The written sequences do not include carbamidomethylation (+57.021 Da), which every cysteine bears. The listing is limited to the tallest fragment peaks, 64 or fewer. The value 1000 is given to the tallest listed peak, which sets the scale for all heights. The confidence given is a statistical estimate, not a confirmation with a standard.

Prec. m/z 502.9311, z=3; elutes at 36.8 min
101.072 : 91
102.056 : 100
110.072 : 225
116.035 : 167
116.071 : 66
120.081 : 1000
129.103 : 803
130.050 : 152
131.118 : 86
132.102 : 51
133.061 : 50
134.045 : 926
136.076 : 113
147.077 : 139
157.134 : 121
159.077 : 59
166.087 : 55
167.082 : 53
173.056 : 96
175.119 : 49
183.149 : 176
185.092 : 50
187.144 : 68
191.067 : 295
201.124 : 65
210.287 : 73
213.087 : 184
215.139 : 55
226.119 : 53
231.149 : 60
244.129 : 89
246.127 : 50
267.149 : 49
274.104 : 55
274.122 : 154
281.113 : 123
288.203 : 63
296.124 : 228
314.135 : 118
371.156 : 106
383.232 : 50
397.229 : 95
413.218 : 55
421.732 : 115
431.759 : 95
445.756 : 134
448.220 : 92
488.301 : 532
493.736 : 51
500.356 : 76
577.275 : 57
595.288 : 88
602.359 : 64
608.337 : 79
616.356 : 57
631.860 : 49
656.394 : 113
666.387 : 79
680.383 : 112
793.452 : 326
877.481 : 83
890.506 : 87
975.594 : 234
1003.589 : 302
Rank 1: ICILRHPIPDTGD (0.99)
Mods: only the fixed ones
Chemical formula: C65H107N19O20S
Calculated monoisotopic mass: 1505.7660 Da
Matched intensity: 40%
Backbone bonds with an ion: 8 of 12
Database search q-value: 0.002
Observed mass: 1505.771 Da
Order taken from the database: I1-C2, I3-R5, P9-D10
Identified fragments:
imm(H)	110.072
y1-H2O	116.035
y1	134.045
y2-H2O	173.056
y2	191.067
a2	246.127
y3-H2O	274.104
b2	274.122
PDT-H2O internal	296.124
PDT internal	314.135
PDTG internal	371.156
b6²⁺	397.229
b7²⁺	445.756
b10²⁺	608.337
b5	656.394
b6	793.452
b7	890.506
a8	975.594
b8	1003.589

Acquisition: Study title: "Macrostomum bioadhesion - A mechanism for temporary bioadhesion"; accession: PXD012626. Species sampled: Macrostomum lignano. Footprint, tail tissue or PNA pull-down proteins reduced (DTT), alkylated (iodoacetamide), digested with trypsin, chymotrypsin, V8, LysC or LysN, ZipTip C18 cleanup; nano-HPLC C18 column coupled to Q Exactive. Sample conditions: strain: DV1; material: tail tissue; extract: deglycosylated. Digestion: Lys-N. MS instrument: Q Exactive | fragmentation: HCD.